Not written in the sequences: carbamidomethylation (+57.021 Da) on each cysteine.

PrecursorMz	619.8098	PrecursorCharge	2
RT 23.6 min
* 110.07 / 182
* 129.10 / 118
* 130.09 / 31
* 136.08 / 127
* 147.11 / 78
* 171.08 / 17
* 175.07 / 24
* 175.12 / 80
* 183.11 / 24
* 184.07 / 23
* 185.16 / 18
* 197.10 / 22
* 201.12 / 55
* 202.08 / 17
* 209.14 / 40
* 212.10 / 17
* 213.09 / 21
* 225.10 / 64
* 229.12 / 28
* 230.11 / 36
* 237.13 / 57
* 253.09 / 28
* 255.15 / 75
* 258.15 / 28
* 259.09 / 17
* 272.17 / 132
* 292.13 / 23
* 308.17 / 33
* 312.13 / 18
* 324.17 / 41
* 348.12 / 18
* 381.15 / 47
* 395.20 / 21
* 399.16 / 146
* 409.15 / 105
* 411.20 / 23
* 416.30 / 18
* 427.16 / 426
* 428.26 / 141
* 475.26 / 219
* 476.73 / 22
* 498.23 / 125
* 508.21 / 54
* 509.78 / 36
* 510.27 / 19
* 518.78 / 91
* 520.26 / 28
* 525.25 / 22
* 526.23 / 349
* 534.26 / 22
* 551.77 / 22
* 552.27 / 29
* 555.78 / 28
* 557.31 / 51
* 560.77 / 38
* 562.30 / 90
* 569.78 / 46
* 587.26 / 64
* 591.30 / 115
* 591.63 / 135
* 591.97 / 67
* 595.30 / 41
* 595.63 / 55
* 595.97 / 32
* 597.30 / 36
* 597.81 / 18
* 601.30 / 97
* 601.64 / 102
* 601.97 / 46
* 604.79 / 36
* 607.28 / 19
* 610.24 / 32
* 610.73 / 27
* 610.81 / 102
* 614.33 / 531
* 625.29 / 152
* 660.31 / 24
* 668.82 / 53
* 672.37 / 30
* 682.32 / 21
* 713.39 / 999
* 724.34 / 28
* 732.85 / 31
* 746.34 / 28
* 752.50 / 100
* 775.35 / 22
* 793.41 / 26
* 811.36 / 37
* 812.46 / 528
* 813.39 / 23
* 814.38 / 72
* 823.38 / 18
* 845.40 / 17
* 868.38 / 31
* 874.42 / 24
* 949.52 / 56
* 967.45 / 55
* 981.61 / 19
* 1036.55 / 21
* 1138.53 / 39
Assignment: DSSHVVGEGVPR
How sure: 99%
PTMs: none | Calculated mass: 1237.6051 Da | Error: -0.1 ppm | Source protein: Biogenesis of lysosome-related organelles complex 1 subunit 4 (Bloc1s4, Q8VED2) | Residues: 108-119 | Taxon: Mus musculus | Precursor neutral mass: 1237.605 Da | Specificity: one end was not made by the enzyme | Order not fixed by the main ion series: none
Marked peaks:
m/z 110.07: immonium H
m/z 175.07: a2+
m/z 175.12: y1+
m/z 197.10: internal SH-CO
m/z 209.14: internal HV-CO
m/z 225.10: internal SH
m/z 237.13: internal HV
m/z 255.15: y2-NH3+
m/z 272.17: y2+
m/z 312.13: internal SSH
m/z 324.17: internal SHV
m/z 399.16: a4+
m/z 409.15: b4-H2O+
m/z 411.20: internal SSHV
m/z 427.16: b4+
m/z 428.26: y4+
m/z 475.26: y9++
m/z 498.23: a5+
m/z 508.21: b5-H2O+
m/z 509.78: y10-H2O++
m/z 510.27: y10-NH3++
m/z 518.78: y10++
m/z 526.23: b5+
m/z 557.31: y5+
m/z 562.30: y11++
m/z 597.30: y6-NH3+
m/z 607.28: b6-H2O+
m/z 610.81: p-H2O++
m/z 614.33: y6+
m/z 625.29: b6+
m/z 682.32: b7+
m/z 713.39: y7+
m/z 811.36: b8+
m/z 812.46: y8+
m/z 868.38: b9+
m/z 949.52: y9+
m/z 967.45: b10+
m/z 1036.55: y10+

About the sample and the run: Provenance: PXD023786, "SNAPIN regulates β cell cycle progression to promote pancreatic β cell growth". The origin of the sample is Mus musculus. Sample conditions: strain: Min6; material: pancreatic beta cell line cells; treatment: anti-Flag pull-down; extract: Flag immunoprecipitation eluate. The protein sample was treated with trypsin for digestion. The peptide ions were fragmented by HCD; the mass spectrometer was Orbitrap Fusion Lumos.